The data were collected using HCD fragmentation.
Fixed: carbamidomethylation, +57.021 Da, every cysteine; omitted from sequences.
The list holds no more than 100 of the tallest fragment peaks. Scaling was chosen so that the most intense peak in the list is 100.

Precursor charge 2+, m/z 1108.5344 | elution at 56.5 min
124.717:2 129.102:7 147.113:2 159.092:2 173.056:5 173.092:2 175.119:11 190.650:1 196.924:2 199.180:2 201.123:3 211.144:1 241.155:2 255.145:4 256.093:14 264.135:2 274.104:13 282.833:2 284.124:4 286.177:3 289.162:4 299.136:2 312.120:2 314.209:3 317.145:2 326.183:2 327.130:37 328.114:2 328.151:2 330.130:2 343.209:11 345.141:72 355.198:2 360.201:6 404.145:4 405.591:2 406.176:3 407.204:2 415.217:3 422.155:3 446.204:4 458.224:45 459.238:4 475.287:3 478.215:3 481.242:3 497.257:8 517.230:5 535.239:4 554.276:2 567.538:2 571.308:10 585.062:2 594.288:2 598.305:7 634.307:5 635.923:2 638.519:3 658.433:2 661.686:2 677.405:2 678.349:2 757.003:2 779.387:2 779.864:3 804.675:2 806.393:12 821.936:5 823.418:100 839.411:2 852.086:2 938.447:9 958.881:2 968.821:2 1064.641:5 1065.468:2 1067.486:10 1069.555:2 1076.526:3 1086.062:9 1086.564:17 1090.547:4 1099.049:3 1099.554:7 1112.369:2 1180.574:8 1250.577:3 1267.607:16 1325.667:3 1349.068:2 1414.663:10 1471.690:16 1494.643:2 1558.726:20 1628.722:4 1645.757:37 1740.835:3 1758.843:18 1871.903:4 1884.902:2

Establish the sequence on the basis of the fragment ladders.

Since the precursor at m/z 1108.5344 has charge 2+, its neutral mass is 2215.054 Da.

y series | from C-terminus | start H2O + H+ (19.018):
y1 175.119: +156.101 = R
y2 289.162: +114.043 = N
y3 360.201: +71.039 = A
y4 497.257: +137.056 = H
y5 598.305: +101.048 = T
y7 823.418: +225.113 = a gap (could be P + Q, in either order)
y8 938.447: +115.029 = D
y9 1067.486: +129.039 = E
y10 1180.574: +113.088 = L/I
y11 1267.607: +87.033 = S
y12 1414.663: +147.056 = F
y13 1471.690: +57.027 = G
y14 1558.726: +87.036 = S
y15 1645.757: +87.031 = S
y16 1758.843: +113.086 = L/I
Between the last y ion and the whole peptide (MH+): 457.22 = an unassigned stretch

b ladder, starting at 1.007 for a proton, read from the N-terminus:
b? 173.056: +172.049 = a gap (could be D + G, in either order)
b? 274.104: +101.048 = T
b? 345.141: +71.037 = A
b? 458.224: +113.083 = L/I
b? 571.308: +113.084 = L/I

That gives <172.049>TALLSSGFSLED<225.113>THANR; these steps do not settle the rest. Mass does not tell L from I, so L stands for either.

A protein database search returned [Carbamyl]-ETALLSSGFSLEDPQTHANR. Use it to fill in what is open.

172.049 Da is [Carbamyl]-E, whose residues add up to 172.048.
225.113 Da is PQ, whose residues add up to 225.111.
Peptide mass: 2215.051 Da (calculated).

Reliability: high, 99%
Ion assignments: y1 = 175.119, y2 = 289.162, y3 = 360.201, y4 = 497.257, y5 = 598.305, y7 = 823.418, y8 = 938.447, y9 = 1067.486, y10 = 1180.574, y11 = 1267.607, y11 2+ = 634.307, y12 = 1414.663, y13 = 1471.690, y14 = 1558.726, y14 2+ = 779.864, y15 = 1645.757, y16 = 1758.843, b1 = 173.056, b2 = 274.104, b3 = 345.141, b4 = 458.224, b5 = 571.308, y7-NH3 = 806.393, y11-NH3 = 1250.577, y15-NH3 = 1628.722, y16-H2O = 1740.835, b2-H2O = 256.093, b3-H2O = 327.130, a3 = 317.145, internal-TA = 173.092, internal-LS = 201.123, internal-TAL = 286.177, internal-LLS = 314.209